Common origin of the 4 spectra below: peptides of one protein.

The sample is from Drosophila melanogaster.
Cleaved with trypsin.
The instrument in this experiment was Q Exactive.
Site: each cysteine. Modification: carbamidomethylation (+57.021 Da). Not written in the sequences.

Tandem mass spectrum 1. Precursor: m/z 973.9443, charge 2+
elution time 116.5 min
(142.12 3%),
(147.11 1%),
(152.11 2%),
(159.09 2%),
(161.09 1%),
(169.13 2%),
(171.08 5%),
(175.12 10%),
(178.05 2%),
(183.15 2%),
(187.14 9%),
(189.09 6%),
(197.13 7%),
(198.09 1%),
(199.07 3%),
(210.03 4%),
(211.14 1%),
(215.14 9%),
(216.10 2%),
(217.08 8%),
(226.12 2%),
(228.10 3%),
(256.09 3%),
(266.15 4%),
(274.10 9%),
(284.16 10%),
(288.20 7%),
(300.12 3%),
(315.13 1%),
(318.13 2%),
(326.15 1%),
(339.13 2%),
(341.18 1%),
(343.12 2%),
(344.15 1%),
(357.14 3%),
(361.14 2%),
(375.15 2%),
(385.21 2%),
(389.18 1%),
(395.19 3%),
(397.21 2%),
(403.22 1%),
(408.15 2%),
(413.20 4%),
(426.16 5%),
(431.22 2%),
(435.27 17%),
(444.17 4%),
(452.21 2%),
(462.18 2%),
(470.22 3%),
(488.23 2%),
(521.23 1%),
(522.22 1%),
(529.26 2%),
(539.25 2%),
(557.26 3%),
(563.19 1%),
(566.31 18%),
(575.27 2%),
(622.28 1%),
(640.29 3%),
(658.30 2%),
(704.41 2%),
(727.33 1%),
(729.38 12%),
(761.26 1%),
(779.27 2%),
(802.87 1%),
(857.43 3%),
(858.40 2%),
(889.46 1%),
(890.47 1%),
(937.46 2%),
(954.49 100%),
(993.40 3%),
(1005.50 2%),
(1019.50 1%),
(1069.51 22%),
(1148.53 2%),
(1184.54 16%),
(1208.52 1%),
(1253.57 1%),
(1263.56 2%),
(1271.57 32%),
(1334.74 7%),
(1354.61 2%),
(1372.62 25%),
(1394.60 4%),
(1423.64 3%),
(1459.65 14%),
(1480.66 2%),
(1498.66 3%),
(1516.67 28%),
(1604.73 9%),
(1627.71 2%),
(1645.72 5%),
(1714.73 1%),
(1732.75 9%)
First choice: LTSEGSTSDDPQYMFLR (prob. 99%)
What each peak is: y1 175.12, y2 288.20, y3 435.27, y4 566.31, y5 729.38, y6 857.43, y7 954.49, y8 1069.51, y9 1184.54, y10 1271.57, y11 1372.62, y12 1459.65, y13 1516.67, y14 1645.72, y15 1732.75, b2 215.14, b4 431.22, b5 488.23, b6 575.27, b10 993.40, y7-NH3 937.46, y11-H2O 1354.61, y13-H2O 1498.66, y14-H2O 1627.71, y15-H2O 1714.73, b2-H2O 197.13, b3-H2O 284.16, b4-H2O 413.20, b5-H2O 470.22, b6-H2O 557.26, b7-H2O 658.30, a2 187.14, a4 403.22, internal TS-CO 161.09, internal TS-H2O 171.08, internal TS 189.09, internal SE-H2O 199.07, internal SE 217.08, internal PQ 226.12, internal SEG-H2O 256.09, internal SEG 274.10, internal TSE-H2O 300.12, internal TSE 318.13, internal SEGS 361.14, internal TSEG 375.15, internal PQY 389.18

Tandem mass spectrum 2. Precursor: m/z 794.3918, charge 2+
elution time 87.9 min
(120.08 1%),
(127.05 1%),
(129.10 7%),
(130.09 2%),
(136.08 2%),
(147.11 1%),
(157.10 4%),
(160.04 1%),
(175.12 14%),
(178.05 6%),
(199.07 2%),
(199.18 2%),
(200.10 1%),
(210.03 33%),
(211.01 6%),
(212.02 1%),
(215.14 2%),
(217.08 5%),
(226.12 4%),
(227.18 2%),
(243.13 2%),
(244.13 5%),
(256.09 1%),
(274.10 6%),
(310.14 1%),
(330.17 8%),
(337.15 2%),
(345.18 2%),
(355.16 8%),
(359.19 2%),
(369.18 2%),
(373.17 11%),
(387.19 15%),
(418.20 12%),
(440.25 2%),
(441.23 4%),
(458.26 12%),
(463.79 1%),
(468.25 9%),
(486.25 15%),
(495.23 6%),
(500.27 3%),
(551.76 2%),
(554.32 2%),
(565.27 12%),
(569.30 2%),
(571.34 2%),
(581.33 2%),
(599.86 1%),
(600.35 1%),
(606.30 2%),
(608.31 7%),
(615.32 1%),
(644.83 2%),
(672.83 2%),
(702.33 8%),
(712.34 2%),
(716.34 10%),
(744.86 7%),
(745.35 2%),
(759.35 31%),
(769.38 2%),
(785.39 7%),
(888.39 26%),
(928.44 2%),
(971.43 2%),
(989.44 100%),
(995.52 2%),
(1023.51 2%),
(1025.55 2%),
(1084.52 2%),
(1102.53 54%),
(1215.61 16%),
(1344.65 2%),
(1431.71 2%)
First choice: VGSELITEGHFGADR (prob. 99%)
What each peak is: y1 175.12, y4 418.20, y5 565.27, y6 702.33, y7 759.35, y8 888.39, y9 989.44, y9++ 495.23, y10 1102.53, y11 1215.61, y11++ 608.31, y12 1344.65, y12++ 672.83, y13++ 716.34, y14++ 744.86, b2 157.10, b3 244.13, b4 373.17, b5 486.25, b10 1023.51, y9-H2O 971.43, y10-H2O 1084.52, b3-H2O 226.12, b4-H2O 355.16, b5-H2O 468.25, b6-H2O 581.33, a2 129.10, a4 345.18, a5 458.26, a10 995.52, parent-H2O++ 785.39, internal SE-H2O 199.07, internal LI-CO 199.18, internal IT 215.14, internal SE 217.08, internal LI 227.18, internal EL 243.13, internal GSE-H2O 256.09, internal GSE 274.10, internal SEL 330.17, internal GSEL 387.19, Imm-F 120.08

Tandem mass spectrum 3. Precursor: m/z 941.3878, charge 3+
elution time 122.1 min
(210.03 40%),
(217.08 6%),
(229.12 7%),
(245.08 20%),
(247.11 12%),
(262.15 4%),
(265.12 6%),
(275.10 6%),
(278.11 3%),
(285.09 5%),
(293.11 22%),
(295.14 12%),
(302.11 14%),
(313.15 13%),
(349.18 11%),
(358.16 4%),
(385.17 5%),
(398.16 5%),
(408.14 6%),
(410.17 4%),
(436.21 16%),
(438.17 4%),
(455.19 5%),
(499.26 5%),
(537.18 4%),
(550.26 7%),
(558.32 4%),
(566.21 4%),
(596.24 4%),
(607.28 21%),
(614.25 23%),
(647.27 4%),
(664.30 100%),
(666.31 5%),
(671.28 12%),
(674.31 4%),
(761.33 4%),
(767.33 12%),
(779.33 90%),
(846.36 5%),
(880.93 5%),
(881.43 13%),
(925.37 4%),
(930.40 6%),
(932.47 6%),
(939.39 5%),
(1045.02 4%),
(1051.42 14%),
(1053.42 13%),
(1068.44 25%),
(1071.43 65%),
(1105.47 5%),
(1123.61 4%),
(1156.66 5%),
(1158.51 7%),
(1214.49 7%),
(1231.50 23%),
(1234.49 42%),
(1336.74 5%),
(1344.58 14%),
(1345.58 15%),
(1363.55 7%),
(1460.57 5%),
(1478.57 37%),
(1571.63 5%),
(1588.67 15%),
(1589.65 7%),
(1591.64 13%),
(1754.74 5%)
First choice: WDPSQGPGNEYIDEYEYDGGNSSSR (prob. 99%)
What each peak is: y2 262.15, y3 349.18, y4 436.21, y5 550.26, y6 607.28, y7 664.30, y8 779.33, y10 1071.43, y11 1234.49, y12 1363.55, y13 1478.57, y14 1591.64, y15 1754.74, b2 302.11, b5 614.25, b6 671.28, b9 939.39, b10 1068.44, b11 1231.50, b12 1344.58, b14 1588.67, y6-H2O++ 295.14, y7-NH3 647.27, y8-H2O 761.33, y9-NH3 925.37, y10-H2O 1053.42, y13-H2O 1460.57, b5-H2O 596.24, b10-NH3 1051.42, b11-NH3 1214.49, b14-NH3 1571.63, internal DE-CO 217.08, internal ID 229.12, internal DE 245.08, internal EY-CO 265.12, internal EY-H2O 275.10, internal EY 293.11, internal PSQ 313.15, internal IDE 358.16, internal PGNE 398.16, internal DEY 408.14, internal DEYE 537.18, internal PGNEYI 674.31, b12 M+1 1345.58

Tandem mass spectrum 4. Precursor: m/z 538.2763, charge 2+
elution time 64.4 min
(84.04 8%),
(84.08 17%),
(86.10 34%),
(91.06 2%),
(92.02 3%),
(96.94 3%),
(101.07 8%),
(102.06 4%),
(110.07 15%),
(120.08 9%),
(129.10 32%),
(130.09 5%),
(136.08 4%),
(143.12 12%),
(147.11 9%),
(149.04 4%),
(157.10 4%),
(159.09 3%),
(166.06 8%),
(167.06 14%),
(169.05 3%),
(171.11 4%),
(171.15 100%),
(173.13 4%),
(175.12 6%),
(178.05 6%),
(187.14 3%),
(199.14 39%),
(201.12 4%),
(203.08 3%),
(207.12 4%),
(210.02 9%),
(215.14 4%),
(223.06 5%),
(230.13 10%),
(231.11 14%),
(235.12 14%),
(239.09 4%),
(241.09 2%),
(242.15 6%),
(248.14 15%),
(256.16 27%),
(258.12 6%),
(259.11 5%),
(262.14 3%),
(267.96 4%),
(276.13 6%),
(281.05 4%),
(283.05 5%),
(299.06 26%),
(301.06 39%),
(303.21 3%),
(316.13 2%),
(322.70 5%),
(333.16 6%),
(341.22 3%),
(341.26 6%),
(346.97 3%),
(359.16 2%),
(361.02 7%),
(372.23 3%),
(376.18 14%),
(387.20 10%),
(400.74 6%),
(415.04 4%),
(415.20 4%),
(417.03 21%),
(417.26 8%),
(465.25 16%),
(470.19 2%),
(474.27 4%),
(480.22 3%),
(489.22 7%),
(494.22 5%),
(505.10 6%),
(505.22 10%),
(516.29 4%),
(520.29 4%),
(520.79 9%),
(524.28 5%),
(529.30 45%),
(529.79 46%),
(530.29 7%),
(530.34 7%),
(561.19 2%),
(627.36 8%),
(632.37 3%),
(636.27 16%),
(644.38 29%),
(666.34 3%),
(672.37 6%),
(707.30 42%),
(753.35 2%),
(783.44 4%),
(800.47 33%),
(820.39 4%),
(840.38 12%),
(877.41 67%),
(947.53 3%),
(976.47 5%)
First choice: VVGIAMENDK (prob. 99%)
What each peak is: y1 147.11, y2 262.14, y3 376.18, y4 505.22, y5 636.27, y6 707.30, y7 820.39, y8 877.41, y9 976.47, b2 199.14, b3 256.16, y1-H2O 129.10, y1-NH3 130.09, y3-NH3 359.16, a2 171.15, internal GIA 242.15, internal VGIA 341.22, Imm-E-H2O 84.04, Imm-K-NH3 84.08, Imm-L/I 86.10, Imm-E 102.06
Probably mixed in: QFGVNLNRK (2+), giving b2 276.13, y2 303.21, b3 333.16, y3 417.26, y5 644.38, y7 800.47

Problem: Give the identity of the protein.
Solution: Spectrin beta chain (beta-Spec, Q00963).